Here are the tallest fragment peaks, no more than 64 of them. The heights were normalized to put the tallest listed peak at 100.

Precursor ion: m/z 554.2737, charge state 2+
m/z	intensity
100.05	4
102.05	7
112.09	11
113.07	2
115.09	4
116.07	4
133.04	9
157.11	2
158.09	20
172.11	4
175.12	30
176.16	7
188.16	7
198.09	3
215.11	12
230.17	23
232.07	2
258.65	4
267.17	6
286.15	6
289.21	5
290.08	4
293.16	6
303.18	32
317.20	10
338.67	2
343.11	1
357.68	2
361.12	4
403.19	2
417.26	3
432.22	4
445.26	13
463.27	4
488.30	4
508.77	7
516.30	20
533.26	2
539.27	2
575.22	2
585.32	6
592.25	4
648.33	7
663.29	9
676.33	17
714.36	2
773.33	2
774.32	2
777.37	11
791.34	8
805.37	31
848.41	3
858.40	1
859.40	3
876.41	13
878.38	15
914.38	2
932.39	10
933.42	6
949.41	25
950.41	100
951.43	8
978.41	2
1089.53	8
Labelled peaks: 175.12: y1 +R, 303.18: y3 +AG, 432.22: y4 +E, 592.25: y5 +C[+57.0215], 663.29: y6 +A, 791.34: y7 +Q, 317.20: b1 +[+229.1629]-S, 445.26: b2 +Q, 516.30: b3 +A, 676.33: b4 +C[+57.0215], 805.37: b5 +E, 876.41: b6 +A, 933.42: b7 +G, 157.11: y1-H2O, 158.09: y1-NH3, 215.11: y2-NH3, 286.15: y3-NH3, 575.22: y5-NH3, 773.33: y7-H2O, 774.32: y7-NH3, 858.40: b6-H2O, 289.21: a1, 417.26: a2, 488.30: a3, 648.33: a4, 777.37: a5, 848.41: a6, 232.07: internal-AC[+57.0215], 290.08: internal-C[+57.0215]E, 343.11: internal-AC[+57.0215]E-H2O, 361.12: internal-AC[+57.0215]E, 102.05: imm. E, 112.09: imm. R-NH3, 133.04: imm. C(cam), 230.17: intact tag
Match: [+229.1629]-SQAC[+57.0215]EAGR [0.99]
PTMs: a TMT 6/10/11-plex tag on the N-terminus and carbamidomethylation on C4 | Calculated mass: 1106.5341 Da | Explained intensity: 57% | Protein's organism: Nematostella vectensis | Neutral mass: 1106.533 Da

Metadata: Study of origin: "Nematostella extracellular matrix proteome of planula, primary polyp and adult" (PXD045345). Organism: Nematostella vectensis. The sample: material: decellularized mesoglea (extracellular matrix). The digesting enzyme was trypsin. The mass spectrometer was Q Exactive.